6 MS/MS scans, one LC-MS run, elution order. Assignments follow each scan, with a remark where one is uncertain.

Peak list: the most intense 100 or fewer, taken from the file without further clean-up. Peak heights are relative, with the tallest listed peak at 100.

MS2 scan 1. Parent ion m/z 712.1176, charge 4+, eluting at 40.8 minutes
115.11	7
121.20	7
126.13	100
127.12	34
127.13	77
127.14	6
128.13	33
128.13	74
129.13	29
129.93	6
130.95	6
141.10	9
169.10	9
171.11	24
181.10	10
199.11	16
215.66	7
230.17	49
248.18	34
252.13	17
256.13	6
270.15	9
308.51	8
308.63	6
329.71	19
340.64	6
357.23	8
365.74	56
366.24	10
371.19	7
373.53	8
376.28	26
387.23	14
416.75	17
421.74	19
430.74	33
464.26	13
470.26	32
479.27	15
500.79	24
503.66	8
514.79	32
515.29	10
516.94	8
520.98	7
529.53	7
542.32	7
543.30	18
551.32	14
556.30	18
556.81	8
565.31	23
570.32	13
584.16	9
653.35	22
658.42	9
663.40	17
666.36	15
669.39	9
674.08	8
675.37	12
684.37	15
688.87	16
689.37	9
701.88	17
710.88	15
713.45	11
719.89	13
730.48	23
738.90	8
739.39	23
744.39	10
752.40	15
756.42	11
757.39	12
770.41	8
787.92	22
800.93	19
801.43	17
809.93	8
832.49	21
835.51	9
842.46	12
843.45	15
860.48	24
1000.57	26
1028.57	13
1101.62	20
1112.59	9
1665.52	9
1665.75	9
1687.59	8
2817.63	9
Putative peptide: [+229.1629]-RSNVSSPATPT[+79.9663]ASSSSSTTPTRK[+229.1629] (confidence 30%) or [+229.1629]-RSNVSSPATPTASSSSSTT[+79.9663]PTRK[+229.1629] (confidence 30%) or [+229.1629]-RSNVSSPAT[+79.9663]PTASSSSSTTPTRK[+229.1629] (confidence 5%) or [+229.1629]-RSNVSSPATPTASS[+79.9663]SSSTTPTRK[+229.1629] (confidence 5%)
Localization is not certain.
Annotated peaks (first sequence):
126.13 → tag reporter
127.12 → tag reporter
127.13 → tag reporter
128.13 → tag reporter
128.13 → tag reporter
129.13 → tag reporter
230.17 → whole tag
252.13 → internal-PAT-H2O
256.13 → internal-SPA
270.15 → internal-PAT
357.23 → y(4)-NH3(2+)
365.74 → y(4)(2+)
366.24 → y(4)(2+) M+1
371.19 → internal-VSSP
376.28 → y(1)
387.23 → b(5)(2+)
421.74 → b(6)-H2O(2+)
430.74 → b(6)(2+)
470.26 → b(7)-H2O(2+)
479.27 → b(7)(2+)
514.79 → b(8)(2+)
515.29 → b(8)(2+) M+1
556.30 → b(9)-H2O(2+)
556.81 → b(9)-H2O(2+) M+1
565.31 → b(9)(2+)
570.32 → b(3)-NH3
669.39 → b(4)-NH3
675.37 → y(11)-H2O(2+)
684.37 → y(11)(2+)
719.89 → y(12)(2+)
730.48 → y(4)
756.42 → b(5)-NH3
809.93 → y(14)-H3PO4(2+)
832.49 → a(6)
842.46 → b(6)-H2O
843.45 → b(6)-NH3
860.48 → b(6)
1000.57 → a(8)
1028.57 → b(8)
1112.59 → b(9)-NH3

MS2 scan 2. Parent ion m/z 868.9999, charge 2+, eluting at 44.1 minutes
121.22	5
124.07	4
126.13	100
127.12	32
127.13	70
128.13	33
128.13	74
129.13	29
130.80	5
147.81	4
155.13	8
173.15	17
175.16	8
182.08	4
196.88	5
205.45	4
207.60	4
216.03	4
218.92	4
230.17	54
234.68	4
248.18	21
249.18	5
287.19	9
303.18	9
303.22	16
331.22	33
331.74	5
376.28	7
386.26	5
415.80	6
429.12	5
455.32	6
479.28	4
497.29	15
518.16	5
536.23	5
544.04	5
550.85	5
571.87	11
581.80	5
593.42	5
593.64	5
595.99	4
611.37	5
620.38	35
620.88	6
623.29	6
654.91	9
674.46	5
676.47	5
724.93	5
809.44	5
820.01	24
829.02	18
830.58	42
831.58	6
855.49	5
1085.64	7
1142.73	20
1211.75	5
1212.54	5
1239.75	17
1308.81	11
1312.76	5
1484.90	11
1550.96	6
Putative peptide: [+229.1629]-TPS[+79.9663]PSQPK[+229.1629]K[+229.1629] (confidence 99%)
Precursor error: +0.6 ppm
Bond coverage: 4 of 8
Protein match: Sister chromatid cohesion protein PDS5 homolog B (PDS5B, Q9NTI5)
Order not shown by the fragments: P2-S3, P4-Q6, P7-K8
Annotated peaks:
126.13 → tag reporter
127.12 → tag reporter
127.13 → tag reporter
128.13 → tag reporter
128.13 → tag reporter
129.13 → tag reporter
230.17 → whole tag
303.22 → a(1)
331.22 → b(1)
376.28 → y(1)
497.29 → b(3)-H3PO4
571.87 → y(6)(2+)
654.91 → y(8)-H3PO4(2+)
809.44 → b(6)-H3PO4
820.01 → prec-H3PO4(2+)
830.58 → y(3)
831.58 → y(3) M+1
1142.73 → y(6)
1211.75 → y(7)-H3PO4
1308.81 → y(8)-H3PO4

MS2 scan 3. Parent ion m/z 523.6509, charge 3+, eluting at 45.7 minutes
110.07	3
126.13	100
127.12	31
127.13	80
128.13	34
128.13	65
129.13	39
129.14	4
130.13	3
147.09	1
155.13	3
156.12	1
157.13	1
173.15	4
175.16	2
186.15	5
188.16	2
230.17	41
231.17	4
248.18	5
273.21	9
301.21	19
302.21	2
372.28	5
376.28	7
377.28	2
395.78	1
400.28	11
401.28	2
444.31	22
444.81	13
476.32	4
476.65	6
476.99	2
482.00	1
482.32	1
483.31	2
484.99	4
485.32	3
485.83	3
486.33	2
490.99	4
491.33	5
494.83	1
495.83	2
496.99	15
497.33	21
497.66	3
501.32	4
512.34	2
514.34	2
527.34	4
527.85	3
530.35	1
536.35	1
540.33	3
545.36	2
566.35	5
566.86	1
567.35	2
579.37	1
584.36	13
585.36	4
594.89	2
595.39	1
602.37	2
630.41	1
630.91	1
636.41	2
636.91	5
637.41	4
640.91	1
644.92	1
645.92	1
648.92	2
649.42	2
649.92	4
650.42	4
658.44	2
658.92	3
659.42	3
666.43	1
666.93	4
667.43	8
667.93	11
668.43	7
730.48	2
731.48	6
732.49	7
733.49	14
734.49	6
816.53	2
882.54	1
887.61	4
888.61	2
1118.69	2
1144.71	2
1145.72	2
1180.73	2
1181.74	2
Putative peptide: [+229.1629]-AVTT[+79.9663]PGK[+229.1629]K[+229.1629] (confidence 98%)
Precursor error: +0.1 ppm
Bond coverage: 6 of 7
Protein match: Nucleolin (NCL, P19338)
Order not shown by the fragments: G6-K7
Annotated peaks:
126.13 → tag reporter
127.12 → tag reporter
127.13 → tag reporter
128.13 → tag reporter
128.13 → tag reporter
129.13 → tag reporter
129.14 → tag reporter
130.13 → tag reporter
230.17 → whole tag
231.17 → whole tag M+1
273.21 → a(1)
301.21 → b(1)
302.21 → b(1) M+1
372.28 → a(2)
376.28 → y(1)
377.28 → y(1) M+1
395.78 → y(3)(2+)
400.28 → b(2)
401.28 → b(2) M+1
444.31 → y(4)(2+)
444.81 → y(4)(2+) M+1
483.31 → b(3)-H2O
485.83 → y(5)-H3PO4(2+)
486.33 → y(5)-H3PO4(2+) M+1
490.99 → prec-H3PO4(3+)
491.33 → prec-H3PO4(3+) M+1
501.32 → b(3)
512.34 → internal-PGK[+229.1629]
536.35 → y(6)-H3PO4(2+)
584.36 → b(4)-H3PO4
585.36 → b(4)-H3PO4 M+1
887.61 → y(4)
888.61 → y(4) M+1

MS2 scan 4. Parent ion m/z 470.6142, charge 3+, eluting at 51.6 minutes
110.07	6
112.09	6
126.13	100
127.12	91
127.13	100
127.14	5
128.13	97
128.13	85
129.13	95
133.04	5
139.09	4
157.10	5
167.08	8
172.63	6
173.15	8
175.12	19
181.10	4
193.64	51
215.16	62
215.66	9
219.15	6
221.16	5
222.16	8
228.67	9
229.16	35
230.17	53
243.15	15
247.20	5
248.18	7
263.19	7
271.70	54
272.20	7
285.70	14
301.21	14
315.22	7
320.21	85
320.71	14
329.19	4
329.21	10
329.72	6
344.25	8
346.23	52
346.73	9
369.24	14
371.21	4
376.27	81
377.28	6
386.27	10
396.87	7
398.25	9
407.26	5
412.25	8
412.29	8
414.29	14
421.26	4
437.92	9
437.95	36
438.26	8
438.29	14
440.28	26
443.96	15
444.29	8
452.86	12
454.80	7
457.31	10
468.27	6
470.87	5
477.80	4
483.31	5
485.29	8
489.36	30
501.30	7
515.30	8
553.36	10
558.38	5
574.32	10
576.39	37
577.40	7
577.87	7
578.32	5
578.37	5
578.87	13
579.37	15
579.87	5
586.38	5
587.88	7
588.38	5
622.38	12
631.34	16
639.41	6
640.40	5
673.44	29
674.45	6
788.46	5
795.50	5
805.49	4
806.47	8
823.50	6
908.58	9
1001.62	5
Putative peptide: [+229.1629]-RAIS[+79.9663]PSIK[+229.1629] (confidence 99%)
Precursor error: -0.1 ppm
Bond coverage: 7 of 7
Protein match: Integrator complex subunit 1 (INTS1, Q8N201)
Order not shown by the fragments: none
Annotated peaks:
112.09 → imm. R-NH3
126.13 → tag reporter
127.12 → tag reporter
127.13 → tag reporter
127.14 → tag reporter
128.13 → tag reporter
128.13 → tag reporter
129.13 → tag reporter
193.64 → b(1)(2+)
229.16 → b(2)(2+)
230.17 → whole tag
285.70 → b(3)(2+)
320.21 → b(4)-H3PO4(2+)
320.71 → b(4)-H3PO4(2+) M+1
376.27 → y(1)
377.28 → y(1) M+1
386.27 → b(1)
412.25 → b(6)-H3PO4(2+)
437.95 → prec-H3PO4(3+)
438.29 → prec-H3PO4(3+) M+1
440.28 → b(2)-NH3
457.31 → b(2)
489.36 → y(2)
553.36 → b(3)-NH3
558.38 → y(3)-H2O
576.39 → y(3)
577.40 → y(3) M+1
639.41 → b(4)-H3PO4
673.44 → y(4)
674.45 → y(4) M+1
823.50 → b(6)-H3PO4

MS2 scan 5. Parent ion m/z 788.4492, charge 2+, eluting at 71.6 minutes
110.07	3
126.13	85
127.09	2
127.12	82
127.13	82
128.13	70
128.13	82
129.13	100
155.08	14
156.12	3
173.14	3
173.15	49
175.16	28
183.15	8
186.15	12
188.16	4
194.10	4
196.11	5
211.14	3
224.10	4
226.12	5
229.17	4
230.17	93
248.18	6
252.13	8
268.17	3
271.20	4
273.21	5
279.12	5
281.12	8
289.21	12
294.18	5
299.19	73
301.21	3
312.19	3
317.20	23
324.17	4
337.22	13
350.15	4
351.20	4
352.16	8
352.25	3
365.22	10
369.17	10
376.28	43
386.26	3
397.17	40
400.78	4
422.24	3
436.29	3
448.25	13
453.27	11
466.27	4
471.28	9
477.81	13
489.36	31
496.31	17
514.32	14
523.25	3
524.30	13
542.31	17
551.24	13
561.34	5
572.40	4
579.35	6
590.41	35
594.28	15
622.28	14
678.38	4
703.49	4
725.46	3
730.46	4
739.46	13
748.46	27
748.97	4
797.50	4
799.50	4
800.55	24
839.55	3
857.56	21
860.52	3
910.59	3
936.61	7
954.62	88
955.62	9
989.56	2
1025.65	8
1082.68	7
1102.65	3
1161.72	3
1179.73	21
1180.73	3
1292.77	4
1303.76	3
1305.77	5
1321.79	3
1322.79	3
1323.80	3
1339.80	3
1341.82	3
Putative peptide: [+229.1629]-S[+79.9663]PGAPGPLTLK[+229.1629] (confidence 99%)
Precursor error: -0.0 ppm
Bond coverage: 10 of 10
Protein match: Zyxin (ZYX, Q15942)
Order not shown by the fragments: none
Annotated peaks:
126.13 → tag reporter
127.09 → internal-PG-CO
127.12 → tag reporter
127.13 → tag reporter
128.13 → tag reporter
128.13 → tag reporter
129.13 → tag reporter
155.08 → internal-PG
183.15 → internal-PL-CO
211.14 → internal-PL
226.12 → internal-PGA
230.17 → whole tag
252.13 → internal-PGP
268.17 → internal-GPL
294.18 → internal-PLT-H2O
312.19 → internal-PLT
365.22 → internal-PGPL
369.17 → a(1)
376.28 → y(1)
397.17 → b(1)
400.78 → y(5)(2+)
453.27 → b(3)-H3PO4
466.27 → internal-PGPLT
477.81 → y(7)(2+)
489.36 → y(2)
523.25 → a(3)
524.30 → b(4)-H3PO4
551.24 → b(3)
572.40 → y(3)-H2O
579.35 → internal-PGPLTL
590.41 → y(3)
594.28 → a(4)
622.28 → b(4)
678.38 → b(6)-H3PO4
703.49 → y(4)
739.46 → prec-H3PO4(2+)
800.55 → y(5)
839.55 → y(6)-H2O
857.56 → y(6)
936.61 → y(7)-H2O
954.62 → y(7)
955.62 → y(7) M+1
989.56 → b(9)-H3PO4
1025.65 → y(8)
1082.68 → y(9)
1102.65 → b(10)-H3PO4
1161.72 → y(10)-H2O
1179.73 → y(10)
1180.73 → y(10) M+1

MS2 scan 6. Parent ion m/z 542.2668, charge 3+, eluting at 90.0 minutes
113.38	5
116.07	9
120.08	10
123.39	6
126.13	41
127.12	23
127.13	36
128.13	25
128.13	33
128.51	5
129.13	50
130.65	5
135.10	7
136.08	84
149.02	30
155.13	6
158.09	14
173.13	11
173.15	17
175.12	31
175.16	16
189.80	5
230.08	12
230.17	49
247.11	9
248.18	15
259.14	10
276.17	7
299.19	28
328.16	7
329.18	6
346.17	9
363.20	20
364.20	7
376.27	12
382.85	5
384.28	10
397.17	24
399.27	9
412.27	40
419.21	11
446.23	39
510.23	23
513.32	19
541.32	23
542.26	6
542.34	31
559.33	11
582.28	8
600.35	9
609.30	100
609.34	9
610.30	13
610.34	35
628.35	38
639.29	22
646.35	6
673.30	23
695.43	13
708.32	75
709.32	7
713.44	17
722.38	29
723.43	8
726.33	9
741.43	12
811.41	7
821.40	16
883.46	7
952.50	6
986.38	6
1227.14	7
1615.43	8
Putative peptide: [+229.1629]-S[+79.9663]LESLIYM[+15.9949]STR (confidence 99%)
Precursor error: +0.2 ppm
Bond coverage: 8 of 10
Protein match: Sciellin (SCEL, O95171)
Order not shown by the fragments: L2-E3
Annotated peaks:
126.13 → tag reporter
127.12 → tag reporter
127.13 → tag reporter
128.13 → tag reporter
128.13 → tag reporter
129.13 → tag reporter
136.08 → imm. Y
158.09 → y(1)-NH3
175.12 → y(1)
230.17 → whole tag
247.11 → y(4)-NH3(2+)
259.14 → y(2)-NH3
276.17 → y(2)
346.17 → y(3)-NH3
363.20 → y(3)
364.20 → y(3) M+1
397.17 → b(1)
412.27 → b(2)-H3PO4
446.23 → y(4)-CH4SO
510.23 → y(4)
609.30 → y(5)-CH4SO
610.30 → y(5)-CH4SO M+1
628.35 → b(4)-H3PO4
639.29 → b(3)
673.30 → y(5)
708.32 → b(4)-H2O
709.32 → b(4)-H2O M+1
722.38 → y(6)-CH4SO
726.33 → b(4)
741.43 → b(5)-H3PO4
821.40 → b(5)-H2O

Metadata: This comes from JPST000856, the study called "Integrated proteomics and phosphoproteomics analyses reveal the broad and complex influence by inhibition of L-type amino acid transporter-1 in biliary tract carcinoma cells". organism=Homo sapiens. The protease used was trypsin. Measurements were performed with Q Exactive as the instrument.